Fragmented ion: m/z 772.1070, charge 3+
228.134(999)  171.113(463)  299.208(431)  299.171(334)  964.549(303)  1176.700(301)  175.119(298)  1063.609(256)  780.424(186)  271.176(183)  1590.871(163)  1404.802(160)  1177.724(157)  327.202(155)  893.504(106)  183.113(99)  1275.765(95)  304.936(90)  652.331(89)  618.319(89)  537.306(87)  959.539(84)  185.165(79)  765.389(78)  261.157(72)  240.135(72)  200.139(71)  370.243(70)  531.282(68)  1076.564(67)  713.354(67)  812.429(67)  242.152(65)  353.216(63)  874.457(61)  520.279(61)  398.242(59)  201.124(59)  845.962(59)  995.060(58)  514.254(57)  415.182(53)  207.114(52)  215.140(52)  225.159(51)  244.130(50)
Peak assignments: b2 (171.113), a3 (200.139), b3 (228.134), y2-NH3 (244.130), y2 (261.157), int AGVA (299.171), a4 (299.208), b4 (327.202), a5 (370.243), b5 (398.242), int VDAE (415.182), y4-NH3 (520.279), y4 (537.306), y5 (652.331), y6 (780.424), y7 (893.504), y8 (964.549), y9 (1063.609), y10 (1176.700), y11 (1275.765), y12 (1404.802), y14 (1590.871)
Match: VAGVAGGLVDAEVLVALKDYLNK
Certainty: very strong
Calculated monoisotopic mass: 2313.2944 Da
Mass error: +2.1 ppm
Share of listed intensity explained: 69%
Bonds covered: 15 of 22
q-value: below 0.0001
Protein: NADH-ubiquinone oxidoreductase 75 kDa subunit, mitochondrial (DPMN_048524, A0A9D4D9R6)
Protein positions: 342-364

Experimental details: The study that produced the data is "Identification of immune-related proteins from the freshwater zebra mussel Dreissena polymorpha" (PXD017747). Sample from Dreissena polymorpha. For digestion, trypsin was used. Instrument: Q Exactive HF.